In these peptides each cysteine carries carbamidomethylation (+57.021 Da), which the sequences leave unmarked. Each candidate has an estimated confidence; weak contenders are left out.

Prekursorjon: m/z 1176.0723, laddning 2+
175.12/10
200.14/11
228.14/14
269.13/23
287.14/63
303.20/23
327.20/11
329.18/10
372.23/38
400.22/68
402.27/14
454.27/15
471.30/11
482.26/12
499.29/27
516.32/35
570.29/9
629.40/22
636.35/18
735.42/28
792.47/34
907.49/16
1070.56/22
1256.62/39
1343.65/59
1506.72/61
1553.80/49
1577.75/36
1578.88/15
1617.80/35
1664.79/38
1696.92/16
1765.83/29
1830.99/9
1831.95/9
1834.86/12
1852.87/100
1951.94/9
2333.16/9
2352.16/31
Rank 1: ATNLVSTSAYSGEYDYLNVGVK (0.99)
Modifications: none
Mass error: -1.2 ppm
Matched intensity: 77%
Bond coverage: 16 of 21
Measured neutral mass: 2350.130 Da
Order not shown by the fragments: A1-N3, G12-E13, G20-K22
Assignments: int(NL-CO) 200.14 | int(NL) 228.14 | b3-H2O 269.13 | b3 287.14 | y3 303.20 | int(NLV) 327.20 | int(TNL) 329.18 | a4 372.23 | b4 400.22 | y4 402.27 | a5 471.30 | b5-NH3 482.26 | b5 499.29 | y5 516.32 | y6 629.40 | y7 792.47 | y8 907.49 | y9 1070.56 | y11 1256.62 | y12 1343.65 | y13 1506.72 | y14 1577.75 | y15 1664.79 | y16 1765.83 | y17-H2O 1834.86 | y17 1852.87 | y18 1951.94

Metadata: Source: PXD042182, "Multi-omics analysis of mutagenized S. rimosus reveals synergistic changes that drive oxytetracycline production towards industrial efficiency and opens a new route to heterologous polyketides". The sample was obtained from Streptomyces rimosus subsp. rimosus. The sample: material: cells. Protease used: trypsin. Measurements were performed with Q Exactive HF as the instrument. Processing: isotope clusters collapsed and converted to charge 1; other peaks left as measured.